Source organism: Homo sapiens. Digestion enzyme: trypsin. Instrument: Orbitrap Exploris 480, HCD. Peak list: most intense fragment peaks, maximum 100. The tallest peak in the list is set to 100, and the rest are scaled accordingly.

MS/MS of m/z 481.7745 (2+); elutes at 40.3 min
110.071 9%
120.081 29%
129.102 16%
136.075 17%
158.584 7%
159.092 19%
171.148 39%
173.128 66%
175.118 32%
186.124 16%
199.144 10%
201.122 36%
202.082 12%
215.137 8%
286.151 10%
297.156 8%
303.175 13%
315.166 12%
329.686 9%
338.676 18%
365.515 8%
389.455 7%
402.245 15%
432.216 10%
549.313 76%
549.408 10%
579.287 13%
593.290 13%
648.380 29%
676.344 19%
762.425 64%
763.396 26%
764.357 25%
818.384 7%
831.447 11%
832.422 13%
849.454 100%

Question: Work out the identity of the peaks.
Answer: y1+ +R 175.118 | y2+ +Q 303.175 | y3+ +V 402.245 | y4+ +F 549.313 | y5+ +V 648.380 | y6+ +N 762.425 | y7+ +S 849.454 | b2+ +IS 201.122 | b3+ +N 315.166 | y2-NH3+ 286.151 | y7-H2O+ 831.447 | y7-NH3+ 832.422 | b3-H2O+ 297.156 | a2+ 173.128 | int SN 202.082 | F immonium 120.081

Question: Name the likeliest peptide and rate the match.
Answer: ISNVFVQR
Conf.: confident